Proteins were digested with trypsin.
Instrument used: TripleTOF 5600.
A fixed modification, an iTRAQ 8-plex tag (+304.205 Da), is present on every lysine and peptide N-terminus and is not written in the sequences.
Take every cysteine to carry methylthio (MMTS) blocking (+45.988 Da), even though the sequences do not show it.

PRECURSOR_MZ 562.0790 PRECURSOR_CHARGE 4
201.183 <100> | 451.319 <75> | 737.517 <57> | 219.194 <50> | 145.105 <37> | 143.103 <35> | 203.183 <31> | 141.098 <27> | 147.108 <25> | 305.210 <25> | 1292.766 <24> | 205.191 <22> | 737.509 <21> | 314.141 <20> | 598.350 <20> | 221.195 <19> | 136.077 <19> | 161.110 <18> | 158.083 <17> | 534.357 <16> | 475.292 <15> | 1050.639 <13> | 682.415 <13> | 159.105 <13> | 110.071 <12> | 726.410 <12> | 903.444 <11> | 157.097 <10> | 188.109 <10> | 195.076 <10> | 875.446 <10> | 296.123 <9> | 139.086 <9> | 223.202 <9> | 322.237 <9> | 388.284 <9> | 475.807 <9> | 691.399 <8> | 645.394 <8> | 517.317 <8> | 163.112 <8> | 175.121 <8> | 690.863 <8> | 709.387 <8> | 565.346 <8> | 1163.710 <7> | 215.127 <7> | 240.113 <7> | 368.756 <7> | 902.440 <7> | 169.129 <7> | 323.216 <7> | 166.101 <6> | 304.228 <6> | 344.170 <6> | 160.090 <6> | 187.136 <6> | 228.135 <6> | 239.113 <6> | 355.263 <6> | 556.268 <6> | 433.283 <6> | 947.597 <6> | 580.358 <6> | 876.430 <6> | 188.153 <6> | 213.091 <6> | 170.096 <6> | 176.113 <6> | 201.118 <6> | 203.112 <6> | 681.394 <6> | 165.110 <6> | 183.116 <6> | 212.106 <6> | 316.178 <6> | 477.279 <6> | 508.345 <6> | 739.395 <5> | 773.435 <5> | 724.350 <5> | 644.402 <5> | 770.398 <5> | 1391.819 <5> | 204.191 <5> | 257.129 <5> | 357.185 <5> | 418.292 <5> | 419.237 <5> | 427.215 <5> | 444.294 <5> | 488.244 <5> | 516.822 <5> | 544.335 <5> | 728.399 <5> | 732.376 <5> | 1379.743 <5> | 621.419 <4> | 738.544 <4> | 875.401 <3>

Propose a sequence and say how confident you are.
KPDTIEVQQM(ox)K (99%)

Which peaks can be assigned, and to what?
ion	m/z
y1+	451.319
y2+	598.350
y3+	726.410
y5++	477.279
b1+	737.509
b3++	475.292
b4+	1050.639
b5+	1163.710
b6+	1292.766
b7+	1391.819
y2-CH4SO+	534.357
y3-NH3+	709.387
b4-H2O++	516.822
b4-NH3++	517.317
intact tag	305.210

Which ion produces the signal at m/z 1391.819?
m/z 1391.819 is identified as b7+, representing the first 7 residues (KPDTIEV), charge 1+.

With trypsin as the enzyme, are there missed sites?
Zero.

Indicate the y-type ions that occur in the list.
y1, y2, y3 and y5.